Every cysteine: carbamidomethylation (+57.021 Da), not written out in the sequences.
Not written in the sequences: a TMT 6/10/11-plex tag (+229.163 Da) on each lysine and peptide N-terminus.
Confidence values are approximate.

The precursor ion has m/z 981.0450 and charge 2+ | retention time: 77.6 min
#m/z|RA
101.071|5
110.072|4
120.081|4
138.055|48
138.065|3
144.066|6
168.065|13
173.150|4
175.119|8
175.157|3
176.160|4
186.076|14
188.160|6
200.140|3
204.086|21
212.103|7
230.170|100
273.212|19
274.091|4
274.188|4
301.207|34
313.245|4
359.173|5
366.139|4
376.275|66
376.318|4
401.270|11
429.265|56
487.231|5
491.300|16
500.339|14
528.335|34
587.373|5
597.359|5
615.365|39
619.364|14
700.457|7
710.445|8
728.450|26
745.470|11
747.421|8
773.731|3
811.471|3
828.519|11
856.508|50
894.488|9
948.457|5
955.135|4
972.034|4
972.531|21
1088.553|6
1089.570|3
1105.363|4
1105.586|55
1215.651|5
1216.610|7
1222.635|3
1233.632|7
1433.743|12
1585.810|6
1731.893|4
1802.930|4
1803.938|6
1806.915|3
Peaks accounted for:
ion	m/z
y1 +K	376.275
y2 +D	491.300
y3 +Q	619.364
y4 +Q	747.421
y5 +F	894.488
y7 +PN	1105.586
y8 +Q	1233.632
y10 +SL	1433.743
b1 +A	301.207
b2 +Q	429.265
b3 +V	528.335
b4 +S	615.365
b5 +L	728.450
b6 +Q	856.508
b12	1585.810
y7-NH3	1088.553
y8-NH3	1216.610
b4-H2O	597.359
b5-H2O	710.445
a1	273.212
a2	401.270
a3	500.339
a4	587.373
a5	700.457
a6	828.519
prec-H2O^2	972.034
prec-NH3^2	972.531
internal PN	212.103
internal PNF	359.173
internal QPNF	487.231
immonium Q	101.071
immonium F	120.081
intact tag	230.170
Proposed sequence: AQVSLQPNFQQDK, very strong
Mods: only the fixed ones | Monoisotopic mass: 1960.0784 Da | Explained intensity: 76% | Bond coverage: 11 of 12 | Neutral mass: 1960.075 Da | Peptide ends: one end was not made by the enzyme | Residues the ladder does not order: P7-N8

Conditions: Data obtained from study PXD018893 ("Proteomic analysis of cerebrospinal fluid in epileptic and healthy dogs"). This one is from Canis lupus familiaris. The proteins were cleaved with trypsin. Recorded on Q Exactive Plus.